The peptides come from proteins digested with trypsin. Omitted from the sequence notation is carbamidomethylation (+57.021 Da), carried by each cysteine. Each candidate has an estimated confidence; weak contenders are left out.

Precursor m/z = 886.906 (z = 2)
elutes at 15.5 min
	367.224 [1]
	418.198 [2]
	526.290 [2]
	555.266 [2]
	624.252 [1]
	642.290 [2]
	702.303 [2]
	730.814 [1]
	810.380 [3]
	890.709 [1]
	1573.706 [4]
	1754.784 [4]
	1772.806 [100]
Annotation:
mz,ion
418.198,y4
526.290,b6
555.266,y5
624.252,y11²⁺
642.290,y6
702.303,y13²⁺
730.814,y14²⁺
810.380,y8
1573.706,y15
1772.806,precursor
Leading candidate: AQLGGVYCNPASHGEGR, 0.99
Modifications: only the fixed ones
Elemental formula: C73H113N25O25S
Explained intensity: 95%
Backbone bonds with an ion: 8 of 16
Observed mass: 1771.797 Da
Order not fixed by the main ion series: A1-Q2, G5-V6, Y7-N9, P10-A11, G14-R17